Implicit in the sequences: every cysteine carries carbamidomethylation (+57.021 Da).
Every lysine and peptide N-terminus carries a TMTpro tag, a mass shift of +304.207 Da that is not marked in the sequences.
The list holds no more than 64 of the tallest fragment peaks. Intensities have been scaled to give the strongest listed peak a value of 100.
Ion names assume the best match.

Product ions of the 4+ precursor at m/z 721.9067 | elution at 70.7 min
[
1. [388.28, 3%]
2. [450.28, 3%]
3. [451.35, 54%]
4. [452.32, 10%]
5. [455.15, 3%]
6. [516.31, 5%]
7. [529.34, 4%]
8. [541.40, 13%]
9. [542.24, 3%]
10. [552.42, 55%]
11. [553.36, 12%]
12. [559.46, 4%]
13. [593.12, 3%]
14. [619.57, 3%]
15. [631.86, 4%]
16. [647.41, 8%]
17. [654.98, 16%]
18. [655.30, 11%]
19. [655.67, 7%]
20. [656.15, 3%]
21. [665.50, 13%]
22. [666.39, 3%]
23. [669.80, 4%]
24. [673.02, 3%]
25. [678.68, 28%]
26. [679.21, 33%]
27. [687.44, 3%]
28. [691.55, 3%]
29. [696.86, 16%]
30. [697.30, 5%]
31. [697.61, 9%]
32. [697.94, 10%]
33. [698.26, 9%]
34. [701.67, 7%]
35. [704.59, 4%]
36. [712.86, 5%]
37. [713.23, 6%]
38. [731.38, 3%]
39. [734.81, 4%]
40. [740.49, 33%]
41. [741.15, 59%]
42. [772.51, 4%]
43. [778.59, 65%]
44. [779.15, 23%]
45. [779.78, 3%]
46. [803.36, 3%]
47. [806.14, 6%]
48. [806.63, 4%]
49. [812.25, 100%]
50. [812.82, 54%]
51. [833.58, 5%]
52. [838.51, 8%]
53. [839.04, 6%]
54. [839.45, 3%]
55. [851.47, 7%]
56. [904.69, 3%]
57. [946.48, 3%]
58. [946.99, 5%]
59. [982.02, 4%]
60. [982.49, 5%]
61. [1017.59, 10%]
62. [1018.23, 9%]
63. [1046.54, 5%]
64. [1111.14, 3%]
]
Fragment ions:
451.35: y1
552.42: y2
665.50: y3
851.47: y5
654.98: y10 2+
541.40: b5 2+
696.86: b8 2+
740.49: b9 2+
838.51: b11 2+
1017.59: b15 2+
833.58: y5-H2O
452.32: y1 13C
553.36: y2 13C
666.39: y3 13C
Best hit: KGDATPDVSPVTDAAGELTK
Assignment confidence: 99%
Elemental formula: C107[13C]21H213N25[15N]6O42
Calculated monoisotopic mass: 2883.6011 Da
Error: -1.2 ppm
Matched intensity: 31%
Cleavages seen: 9 of 19
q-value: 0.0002
Measured neutral mass: 2883.598 Da
Order not shown by the fragments: K1-T5, P6-V8, T12-A15, G16-E17

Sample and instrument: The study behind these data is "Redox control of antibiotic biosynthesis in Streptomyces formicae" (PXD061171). The sample was taken from Streptomyces formicae. The sample: material: whole-cell biomass; medium: SFM agar; time: 5 days growth. Digestion of the proteins employed trypsin. Instrument used: Orbitrap Eclipse. Fragmentation used: CID. Fragment masses are of low resolution, good to about 0.5 m/z.